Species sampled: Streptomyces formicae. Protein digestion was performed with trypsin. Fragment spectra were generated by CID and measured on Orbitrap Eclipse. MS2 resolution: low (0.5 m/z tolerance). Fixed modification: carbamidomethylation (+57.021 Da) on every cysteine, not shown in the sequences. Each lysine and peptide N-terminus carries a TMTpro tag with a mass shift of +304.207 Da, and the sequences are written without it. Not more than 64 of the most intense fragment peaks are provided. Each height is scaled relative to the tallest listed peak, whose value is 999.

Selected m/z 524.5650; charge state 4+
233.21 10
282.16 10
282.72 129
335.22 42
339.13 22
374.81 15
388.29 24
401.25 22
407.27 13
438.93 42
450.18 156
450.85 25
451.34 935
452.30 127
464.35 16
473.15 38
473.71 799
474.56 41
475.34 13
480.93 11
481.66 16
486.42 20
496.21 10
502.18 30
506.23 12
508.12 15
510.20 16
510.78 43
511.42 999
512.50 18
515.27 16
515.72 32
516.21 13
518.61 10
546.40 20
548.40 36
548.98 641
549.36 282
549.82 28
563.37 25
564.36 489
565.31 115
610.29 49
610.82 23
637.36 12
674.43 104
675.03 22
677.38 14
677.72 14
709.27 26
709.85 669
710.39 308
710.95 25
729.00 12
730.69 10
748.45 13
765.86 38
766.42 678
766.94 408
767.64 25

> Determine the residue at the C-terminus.
It is lysine (K).

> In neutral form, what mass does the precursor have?
Take the m/z, subtract 1.00728, multiply what remains by 4, and you get 2094.231 Da.

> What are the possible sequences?
SRDDLQTVQALLK, very high

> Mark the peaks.
282.72 = y2++, 438.93 = y5++, 451.34 = y1+, 452.30 = y1+ iso1, 546.40 = y2-H2O+, 548.40 = b2+, 564.36 = y2+, 565.31 = y2+ iso1, 610.29 = b8++, 674.43 = b9++, 709.85 = b10++, 766.42 = b11++

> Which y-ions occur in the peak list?
y1, y2 and y5.

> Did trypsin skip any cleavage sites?
Cleavage did not occur after R2; the total is 1.

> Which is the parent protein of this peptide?
Nucleotide-binding protein KY5_4764c (KY5_4764c, A0A291QDT6), residues 136 to 148.